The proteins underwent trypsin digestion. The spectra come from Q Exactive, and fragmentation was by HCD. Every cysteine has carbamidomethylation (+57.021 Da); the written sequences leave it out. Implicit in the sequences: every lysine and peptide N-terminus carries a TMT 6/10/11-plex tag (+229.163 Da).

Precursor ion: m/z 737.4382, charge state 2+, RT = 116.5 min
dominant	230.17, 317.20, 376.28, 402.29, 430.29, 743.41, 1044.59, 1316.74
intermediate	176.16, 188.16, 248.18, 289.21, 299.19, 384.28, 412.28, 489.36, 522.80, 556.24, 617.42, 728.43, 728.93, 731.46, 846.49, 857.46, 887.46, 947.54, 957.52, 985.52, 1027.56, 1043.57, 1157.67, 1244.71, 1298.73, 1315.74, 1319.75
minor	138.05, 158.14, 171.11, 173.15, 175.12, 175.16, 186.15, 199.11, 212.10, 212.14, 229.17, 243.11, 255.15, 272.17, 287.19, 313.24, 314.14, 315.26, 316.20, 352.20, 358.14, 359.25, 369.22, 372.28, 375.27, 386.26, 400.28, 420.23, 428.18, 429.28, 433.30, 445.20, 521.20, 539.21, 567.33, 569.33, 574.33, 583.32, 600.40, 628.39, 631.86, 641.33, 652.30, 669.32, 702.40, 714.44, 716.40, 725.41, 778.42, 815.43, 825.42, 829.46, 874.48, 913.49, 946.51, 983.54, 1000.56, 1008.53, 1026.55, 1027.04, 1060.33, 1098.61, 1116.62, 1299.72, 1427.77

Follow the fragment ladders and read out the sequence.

Neutral mass 1472.862 Da (precursor m/z 737.4382, 2+).

The y ions, taken from the C-terminus, build up from water plus a proton (19.018):
y1 376.28: +357.26 = K(+229.16)
y2 489.36: +113.08 = L/I
y3 617.42: +128.06 = Q
y4 731.46: +114.04 = N
y5 846.49: +115.03 = D
y6 947.54: +101.05 = T
y7 1044.59: +97.05 = P
y8 1157.67: +113.08 = L/I
Taking the last y ion from MH+ leaves 316.20 = S with the terminal +229.16

b series | from N-terminus | start H+ (1.007):
b1 317.20: +316.19 = S with the terminal +229.16
b2 430.29: +113.09 = L/I
b4 628.39: +198.10 = a gap (could be P + T, in either order)
b5 743.41: +115.02 = D
b6 857.46: +114.05 = N
b7 985.52: +128.06 = Q
b8 1098.61: +113.09 = L/I
MH+ - H2O - last b ion: 357.25 = K(+229.16)

Result: SIPTDNQIK, 1472.860 Da (calculated). Telling L from I takes more than these masses.

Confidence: secure
Peak assignments:
- internal PT-28, 171.11
- internal PT, 199.11
- cleaved tag, 230.17
- internal NQ, 243.11
- a1, 289.21
- internal PTD, 314.14
- b1, 317.20
- internal DNQ, 358.14
- y1-17, 359.25
- y1, 376.28
- a2, 402.29
- b2-18, 412.28
- internal PTDN, 428.18
- b2, 430.29
- y2, 489.36
- y7(2+), 522.80
- internal PTDNQ, 556.24
- y3-17, 600.40
- y3, 617.42
- b4, 628.39
- internal PTDNQI, 669.32
- y4-17, 714.44
- b5-18, 725.41
- precursor-18(2+), 728.43
- precursor-17(2+), 728.93
- y4, 731.46
- b5, 743.41
- y5-17, 829.46
- y5, 846.49
- b6, 857.46
- y6, 947.54
- a7, 957.52
- b7, 985.52
- y7-17, 1027.56
- y7, 1044.59
- b8, 1098.61
- y8, 1157.67